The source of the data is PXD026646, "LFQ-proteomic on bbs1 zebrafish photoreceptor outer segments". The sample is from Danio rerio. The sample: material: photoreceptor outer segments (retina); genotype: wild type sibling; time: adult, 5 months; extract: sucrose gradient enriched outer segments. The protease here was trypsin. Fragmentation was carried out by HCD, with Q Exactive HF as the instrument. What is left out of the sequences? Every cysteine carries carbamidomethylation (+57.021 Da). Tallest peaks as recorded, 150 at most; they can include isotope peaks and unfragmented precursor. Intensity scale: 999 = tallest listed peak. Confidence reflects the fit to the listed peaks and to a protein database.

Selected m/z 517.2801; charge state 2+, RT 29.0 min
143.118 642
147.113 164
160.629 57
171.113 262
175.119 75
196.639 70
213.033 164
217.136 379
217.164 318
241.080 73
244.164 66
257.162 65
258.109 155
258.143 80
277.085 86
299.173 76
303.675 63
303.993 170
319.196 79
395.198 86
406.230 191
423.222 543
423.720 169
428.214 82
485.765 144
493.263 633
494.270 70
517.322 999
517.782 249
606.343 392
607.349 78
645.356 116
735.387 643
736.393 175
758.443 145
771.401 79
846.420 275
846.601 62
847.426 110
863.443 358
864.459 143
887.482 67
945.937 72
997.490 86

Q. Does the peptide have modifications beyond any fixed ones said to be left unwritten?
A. The answer is no.

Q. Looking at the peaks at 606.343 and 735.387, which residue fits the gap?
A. The gap is 129.044, which matches glutamate (E), residue mass 129.043.

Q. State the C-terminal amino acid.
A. Residue: lysine (K).

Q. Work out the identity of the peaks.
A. a2+ (143.118), y1+ (147.113), b2+ (171.113), QE internal (258.109), b3+ (299.173), y6++ (303.675), y3+ (319.196), y4+ (406.230), y8-H2O++ (423.222), y8-H2O++ isotope (423.720), b4+ (428.214), y5+ (493.263), y5+ isotope (494.270), y6+ (606.343), y6+ isotope (607.349), y7+ (735.387), y7+ isotope (736.393), y8-NH3+ (846.420), y8-NH3+ isotope (847.426), y8+ (863.443)

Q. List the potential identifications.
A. GLQEISSTAK (confidence 0.99)

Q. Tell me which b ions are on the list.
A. b2, b3 and b4.

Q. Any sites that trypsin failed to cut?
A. No missed sites.

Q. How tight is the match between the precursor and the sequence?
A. The error is +0.5 ppm, given a calculated m/z of 517.2798.